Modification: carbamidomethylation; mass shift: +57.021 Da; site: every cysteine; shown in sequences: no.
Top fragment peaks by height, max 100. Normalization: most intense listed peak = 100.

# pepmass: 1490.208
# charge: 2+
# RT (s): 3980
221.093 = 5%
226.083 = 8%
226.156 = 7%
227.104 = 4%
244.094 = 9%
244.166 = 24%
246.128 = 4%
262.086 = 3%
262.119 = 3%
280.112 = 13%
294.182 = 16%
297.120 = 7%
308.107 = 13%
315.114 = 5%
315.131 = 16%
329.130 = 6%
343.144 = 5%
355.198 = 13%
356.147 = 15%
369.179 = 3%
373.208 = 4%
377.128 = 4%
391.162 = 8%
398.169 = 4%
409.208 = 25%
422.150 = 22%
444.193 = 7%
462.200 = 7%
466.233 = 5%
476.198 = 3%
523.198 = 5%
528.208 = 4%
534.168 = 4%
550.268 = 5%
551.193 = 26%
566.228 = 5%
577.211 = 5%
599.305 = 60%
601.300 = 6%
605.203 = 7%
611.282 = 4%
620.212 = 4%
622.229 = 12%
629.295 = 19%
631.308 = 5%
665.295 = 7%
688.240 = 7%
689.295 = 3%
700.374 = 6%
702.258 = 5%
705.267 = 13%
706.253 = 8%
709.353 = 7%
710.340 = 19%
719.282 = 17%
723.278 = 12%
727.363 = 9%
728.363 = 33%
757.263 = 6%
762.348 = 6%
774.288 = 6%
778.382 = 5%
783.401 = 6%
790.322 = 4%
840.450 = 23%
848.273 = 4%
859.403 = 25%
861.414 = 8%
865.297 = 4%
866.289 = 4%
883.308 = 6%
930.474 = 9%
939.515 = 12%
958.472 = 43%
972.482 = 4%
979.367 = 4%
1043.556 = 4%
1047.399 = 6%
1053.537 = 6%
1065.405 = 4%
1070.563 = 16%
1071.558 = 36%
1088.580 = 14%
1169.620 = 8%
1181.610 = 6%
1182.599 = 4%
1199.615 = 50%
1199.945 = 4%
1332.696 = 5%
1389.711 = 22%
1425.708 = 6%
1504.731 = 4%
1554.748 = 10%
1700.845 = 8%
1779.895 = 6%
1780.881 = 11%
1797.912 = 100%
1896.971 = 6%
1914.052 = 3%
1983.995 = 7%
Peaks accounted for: 1797.912 y16; 599.305 y5; 551.193 b4; 409.208 PPVD internal; 244.166 y2; 840.450 y7; 422.150 b3; 1389.711 y12; 629.295 PPVDGY internal; 710.340 y6-NH3; 315.131 NEA internal; 1070.563 y9; 294.182 VPP internal; 356.147 PEE internal; 280.112 a2; 355.198 y3-H2O; 308.107 b2; 705.267 b6-H2O; 723.278 b6; 622.229 b5; 939.515 y8; 1780.881 y16-NH3; 244.094 NE internal; 727.363 y6; 1700.845 y15; 706.253 b6-NH3; 391.162 FNE internal; 226.083 NE-H2O internal; 1169.620 y10; 1983.995 y18; 462.200 FNEA internal; 605.203 b5-NH3; 226.156 y2-H2O; 297.120 NEA-H2O internal; 709.353 y6-H2O; 883.308 b7; 1053.537 y9-NH3; 1779.895 y16-H2O; 1896.971 y17; 221.093 GY internal; 466.233 PPVDG internal; 523.198 a4; 631.308 PVDGYV internal; 1332.696 y11; 227.104 PE internal; 534.168 b4-NH3; 1504.731 y13; 865.297 b7-H2O; 866.289 b7-NH3; 373.208 y3; 1065.405 b9-H2O; 979.367 b8-NH3; 369.179 PVDG internal; 262.119 FN internal; 262.086 TC internal
Putative peptide: CFNEATCISVPPVDGYVMVLQPEEPK - 0.99
Mods: only the fixed ones
Chemical formula: C131H203N31O42S3
Monoisotopic mass: 2978.3864 Da
Explained intensity: 62%
Backbone bonds with an ion: 21 of 25
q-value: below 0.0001
Taxon: Homo sapiens
Stretches of unproven order: C1-F2, P12-V13, P22-E23, P25-K26

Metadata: The sample is from Homo sapiens. Sample conditions: strain: MDA-MB-231; material: conditioned medium (secretome); health: breast cancer; time: 48 h conditioning. Enzyme used for proteolysis: trypsin. Which instrument? Q Exactive HF.